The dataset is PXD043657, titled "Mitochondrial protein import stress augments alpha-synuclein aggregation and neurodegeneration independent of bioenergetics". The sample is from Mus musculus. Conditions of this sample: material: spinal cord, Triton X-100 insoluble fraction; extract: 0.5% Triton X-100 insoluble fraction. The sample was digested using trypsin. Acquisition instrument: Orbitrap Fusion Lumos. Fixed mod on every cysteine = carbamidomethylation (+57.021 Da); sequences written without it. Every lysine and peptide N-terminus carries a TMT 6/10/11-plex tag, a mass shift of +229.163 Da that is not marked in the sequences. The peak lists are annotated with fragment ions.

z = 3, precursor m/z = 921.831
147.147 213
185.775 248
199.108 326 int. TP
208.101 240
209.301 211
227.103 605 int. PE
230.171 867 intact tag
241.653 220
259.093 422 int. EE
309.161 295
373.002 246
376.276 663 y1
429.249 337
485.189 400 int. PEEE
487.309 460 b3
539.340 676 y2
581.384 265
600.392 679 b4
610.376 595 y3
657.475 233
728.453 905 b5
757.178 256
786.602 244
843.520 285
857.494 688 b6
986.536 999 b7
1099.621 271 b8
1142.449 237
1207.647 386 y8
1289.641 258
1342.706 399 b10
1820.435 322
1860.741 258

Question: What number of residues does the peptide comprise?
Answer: 20 residues long.

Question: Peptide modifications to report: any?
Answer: No modification to report.

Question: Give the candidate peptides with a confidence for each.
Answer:
#1 VASLQEELQDITPEEEIAYK: 0.99